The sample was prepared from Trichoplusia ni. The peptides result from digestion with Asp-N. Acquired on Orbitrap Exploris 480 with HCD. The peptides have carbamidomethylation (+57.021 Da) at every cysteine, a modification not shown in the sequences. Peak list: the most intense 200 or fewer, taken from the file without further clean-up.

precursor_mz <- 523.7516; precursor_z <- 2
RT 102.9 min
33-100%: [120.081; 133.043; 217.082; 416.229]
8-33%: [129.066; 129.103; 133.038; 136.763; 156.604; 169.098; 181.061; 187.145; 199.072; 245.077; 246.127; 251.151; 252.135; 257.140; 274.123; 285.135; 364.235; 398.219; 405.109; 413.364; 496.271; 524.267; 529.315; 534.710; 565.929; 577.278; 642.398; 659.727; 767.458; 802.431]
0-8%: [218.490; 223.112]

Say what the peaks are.
416.229	y3+
529.315	y4+
642.398	y5+
802.431	y6+
245.077	b2+
405.109	b3+
398.219	y3-H2O+
217.082	a2+
246.127	internal-CI-CO
251.151	internal-LH
257.140	internal-HF-CO
274.123	internal-CI
285.135	internal-HF
364.235	internal-ILH
524.267	internal-CILH
120.081	imm F
133.043	imm C(cam)

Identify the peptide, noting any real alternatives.
1. DECILHFL: very strong, 99%

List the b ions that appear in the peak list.
b2 and b3.

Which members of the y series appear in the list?
y3, y4, y5 and y6.